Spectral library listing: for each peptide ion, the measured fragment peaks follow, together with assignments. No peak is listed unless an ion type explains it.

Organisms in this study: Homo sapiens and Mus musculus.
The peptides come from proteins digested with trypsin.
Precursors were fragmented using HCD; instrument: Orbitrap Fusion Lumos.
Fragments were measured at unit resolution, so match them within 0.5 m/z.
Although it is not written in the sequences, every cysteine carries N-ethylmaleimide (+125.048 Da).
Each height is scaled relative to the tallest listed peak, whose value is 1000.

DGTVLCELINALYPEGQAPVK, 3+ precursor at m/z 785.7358
(147.1, 114) [y1]
(173.1, 76) [b2]
(228.2, 147) [y2-H2O]
(256.1, 79) [b3-H2O]
(274.1, 116) [b3]
(343.3, 160) [y3]
(355.2, 103) [b4-H2O]
(373.2, 97) [b4]
(413.4, 630) [y8^2]
(414.3, 143) [y4]
(468.2, 71) [b5-H2O]
(486.3, 96) [b5]
(495.0, 136) [y9^2]
(599.4, 180) [y6]
(728.4, 159) [y7]
(825.4, 1000) [y8]
(826.4, 656) [y8 M+1]
(938.5, 143) [b8-H2O]
(939.4, 100) [b8-H2O M+1]
(956.5, 113) [b8]
(988.5, 285) [y9]
(989.5, 158) [y9 M+1]
(1069.5, 119) [b9]
(1101.6, 106) [y10]
(1236.7, 83) [b11-H2O]
(1254.6, 294) [b11]
(1255.6, 191) [b11 M+1]
Posterior probability: 0.99

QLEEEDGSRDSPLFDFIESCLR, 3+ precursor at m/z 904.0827
(214.2, 267) [a2]
(224.2, 143) [b2-H2O]
(225.1, 213) [b2-NH3]
(354.2, 166) [b3-NH3]
(516.1, 79) [y3]
(603.3, 228) [y4]
(615.0, 128) [b11-H2O^2]
(726.3, 130) [b6-H2O]
(732.4, 427) [y5]
(733.3, 112) [y5 M+1]
(845.4, 238) [y6]
(846.5, 157) [y6 M+1]
(851.1, 207) [b15-H2O^2]
(898.4, 1000) [precursor-H2O^3]
(984.1, 443) [y16^2]
(992.5, 354) [y7]
(993.6, 132) [y7 M+1]
(1041.9, 353) [y17^2]
(1097.0, 112) [y18-H2O^2]
(1105.9, 265) [y18^2]
(1107.6, 198) [y8]
(1170.7, 469) [y19^2]
(1229.6, 180) [b11-NH3]
(1230.5, 96) [b11-NH3 M+1]
(1235.3, 799) [y20^2]
(1246.6, 96) [b11]
(1254.8, 260) [y9]
(1255.6, 256) [y9 M+1]
(1439.7, 277) [b13-NH3]
Posterior probability: 0.99

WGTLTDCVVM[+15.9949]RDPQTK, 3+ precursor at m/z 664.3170
(147.2, 231) [y1]
(159.1, 875) [imm W]
(226.1, 146) [b2-H2O]
(244.2, 246) [b2]
(248.1, 183) [y2]
(317.2, 112) [a3]
(327.2, 162) [b3-H2O]
(345.1, 257) [b3]
(473.2, 1000) [y4]
(474.2, 299) [y4 M+1]
(658.6, 141) [precursor-H2O^3]
(717.0, 244) [y11^2]
(767.4, 215) [y12^2]
(874.5, 375) [y14^2]
(903.2, 619) [y15^2]
Posterior probability: 0.99

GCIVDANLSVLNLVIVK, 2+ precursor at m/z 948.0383
(147.1, 273) [y1]
(246.2, 220) [y2]
(257.9, 302) [a2]
(286.1, 1000) [b2]
(399.1, 452) [b3]
(458.4, 193) [y4]
(685.6, 222) [y6]
(798.5, 369) [y7 or b7]
(897.6, 278) [y8]
(984.6, 509) [y9]
(985.7, 230) [y9 M+1]
(1211.8, 261) [y11]
(1282.7, 277) [y12]
(1397.9, 504) [y13]
(1398.9, 222) [y13 M+1]
Posterior probability: 0.99